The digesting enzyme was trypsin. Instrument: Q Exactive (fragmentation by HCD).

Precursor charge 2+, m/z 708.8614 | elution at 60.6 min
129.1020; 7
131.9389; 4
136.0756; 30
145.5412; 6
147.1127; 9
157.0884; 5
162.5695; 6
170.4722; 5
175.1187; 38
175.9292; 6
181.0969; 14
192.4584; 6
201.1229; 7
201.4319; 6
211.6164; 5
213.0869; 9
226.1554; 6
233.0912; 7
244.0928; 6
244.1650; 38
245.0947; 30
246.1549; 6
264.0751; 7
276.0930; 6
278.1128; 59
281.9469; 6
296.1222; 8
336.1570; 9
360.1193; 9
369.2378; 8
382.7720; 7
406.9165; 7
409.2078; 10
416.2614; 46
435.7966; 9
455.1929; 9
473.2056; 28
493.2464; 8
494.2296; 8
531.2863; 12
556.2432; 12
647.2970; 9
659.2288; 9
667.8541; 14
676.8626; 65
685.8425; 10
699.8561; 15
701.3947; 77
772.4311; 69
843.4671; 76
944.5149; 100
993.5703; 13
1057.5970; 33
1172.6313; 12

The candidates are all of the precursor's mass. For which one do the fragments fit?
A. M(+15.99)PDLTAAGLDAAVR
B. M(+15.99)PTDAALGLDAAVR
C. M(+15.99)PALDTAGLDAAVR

A, peptide M(+15.99)PDLTAAGLDAAVR.

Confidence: almost certain, 99%
Interpreted peaks: 175.1187 is y1, 181.0969 is b2-CH4SO, 213.0869 is internal-PD, 245.0947 is b2, 296.1222 is b3-CH4SO, 360.1193 is b3, 409.2078 is b4-CH4SO, 416.2614 is y4, 455.1929 is b4-H2O, 473.2056 is b4, 531.2863 is y5, 556.2432 is b5-H2O, 676.8626 is prec-CH4SO^2, 699.8561 is prec-H2O^2, 701.3947 is y7, 772.4311 is y8, 843.4671 is y9, 944.5149 is y10, 1057.5970 is y11, 1172.6313 is y12